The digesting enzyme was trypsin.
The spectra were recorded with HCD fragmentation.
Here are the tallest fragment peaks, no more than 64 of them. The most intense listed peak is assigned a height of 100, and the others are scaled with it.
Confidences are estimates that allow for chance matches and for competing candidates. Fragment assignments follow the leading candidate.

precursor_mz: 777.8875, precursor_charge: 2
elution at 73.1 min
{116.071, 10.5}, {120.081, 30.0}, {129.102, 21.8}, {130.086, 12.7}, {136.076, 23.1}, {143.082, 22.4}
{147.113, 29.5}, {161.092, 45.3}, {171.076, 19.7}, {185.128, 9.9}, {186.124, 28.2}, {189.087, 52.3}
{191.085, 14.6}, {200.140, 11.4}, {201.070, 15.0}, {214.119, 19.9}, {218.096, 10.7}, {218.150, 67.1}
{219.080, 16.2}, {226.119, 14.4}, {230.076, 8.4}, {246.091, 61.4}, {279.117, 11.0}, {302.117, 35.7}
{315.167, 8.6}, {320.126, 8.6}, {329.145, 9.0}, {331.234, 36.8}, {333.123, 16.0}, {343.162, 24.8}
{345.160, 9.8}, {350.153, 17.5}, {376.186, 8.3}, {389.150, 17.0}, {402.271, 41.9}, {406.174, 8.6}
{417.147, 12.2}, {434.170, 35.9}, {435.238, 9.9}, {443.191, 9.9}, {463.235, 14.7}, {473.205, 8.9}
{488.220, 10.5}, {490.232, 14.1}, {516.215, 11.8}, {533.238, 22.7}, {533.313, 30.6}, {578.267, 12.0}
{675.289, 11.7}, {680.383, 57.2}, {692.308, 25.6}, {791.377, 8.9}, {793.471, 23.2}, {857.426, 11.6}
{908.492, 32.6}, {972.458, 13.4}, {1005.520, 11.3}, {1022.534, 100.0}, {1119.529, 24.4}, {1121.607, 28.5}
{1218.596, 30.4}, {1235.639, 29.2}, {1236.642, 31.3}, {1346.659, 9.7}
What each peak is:
mz,ion
147.113,y1
218.150,y2
331.234,y3
402.271,y4
533.313,y5
680.383,y6
793.471,y7
908.492,y8
1022.534,y9
1121.607,y10
1235.639,y11
189.087,b2
320.126,b3
434.170,b4
533.238,b5
129.102,y1-18
130.086,y1-17
200.140,y2-18
1005.520,y9-17
171.076,b2-18
302.117,b3-18
417.147,b4-17
516.215,b5-17
161.092,a2
406.174,a4
185.128,internal-AI
186.124,internal-NV-28
191.085,internal-SM-28
201.070,internal-SM-18
214.119,internal-NV
218.096,internal-MN-28
219.080,internal-SM
230.076,internal-ND
246.091,internal-MN
279.117,internal-FM
329.145,internal-VND
333.123,internal-SMN
343.162,internal-NDI
345.160,internal-MNV
350.153,internal-FMA
376.186,internal-DIF
443.191,internal-NVND
463.235,internal-IFMA
490.232,internal-NDIF
120.081,immonium F
1236.642,y11 M+1
Candidate: TSMNVNDIFMAIAK (99%)
Chemical formula: C67H111N17O21S2
Calculated monoisotopic mass: 1553.7582 Da
Precursor error: +1.5 ppm
Matched intensity: 81%
Order taken from the database: T1-S2